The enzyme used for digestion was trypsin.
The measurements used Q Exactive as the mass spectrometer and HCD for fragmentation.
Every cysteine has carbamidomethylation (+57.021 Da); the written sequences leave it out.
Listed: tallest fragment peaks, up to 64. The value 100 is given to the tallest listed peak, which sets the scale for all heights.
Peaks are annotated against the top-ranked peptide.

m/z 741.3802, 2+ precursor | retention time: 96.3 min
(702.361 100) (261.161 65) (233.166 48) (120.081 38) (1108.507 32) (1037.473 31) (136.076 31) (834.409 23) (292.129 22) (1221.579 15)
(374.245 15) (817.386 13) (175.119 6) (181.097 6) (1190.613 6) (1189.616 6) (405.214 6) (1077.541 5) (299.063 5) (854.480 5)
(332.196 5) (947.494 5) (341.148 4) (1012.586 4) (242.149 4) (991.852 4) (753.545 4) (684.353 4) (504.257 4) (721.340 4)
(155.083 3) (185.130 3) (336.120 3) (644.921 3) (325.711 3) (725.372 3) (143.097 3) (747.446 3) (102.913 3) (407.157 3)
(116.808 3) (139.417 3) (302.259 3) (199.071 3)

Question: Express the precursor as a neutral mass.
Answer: Applying (m/z − 1.00728) × 2 yields 1480.746 Da.

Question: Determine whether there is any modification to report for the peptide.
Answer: Negative.

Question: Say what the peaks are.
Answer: 175.119 -> y1; 504.257 -> y4; 702.361 -> y6; 817.386 -> y7; 1037.473 -> y9; 1108.507 -> y10; 1221.579 -> y11; 261.161 -> b2; 374.245 -> b3; 684.353 -> y6-18; 233.166 -> a2; 185.130 -> LA internal; 242.149 -> LAG internal; 292.129 -> AGY internal; 332.196 -> FLA internal; 336.120 -> GYD internal; 405.214 -> LAGY internal; 407.157 -> AGYD internal; 120.081 -> imm. F; 136.076 -> imm. Y

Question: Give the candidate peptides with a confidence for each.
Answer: LFLAGYDPTPTMR
Assignment confidence: almost certain, 99%

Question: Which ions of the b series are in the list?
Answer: b2 and b3.

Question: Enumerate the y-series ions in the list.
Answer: y1, y4, y6, y7, y9, y10 and y11.

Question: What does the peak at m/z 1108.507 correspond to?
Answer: m/z 1108.507 corresponds to y10, i.e. the last 10 residues (AGYDPTPTMR), charge 1+.

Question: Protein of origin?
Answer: Vacuolar protein sorting-associated protein 26A (Vps26a, P40336), residues 250 to 262.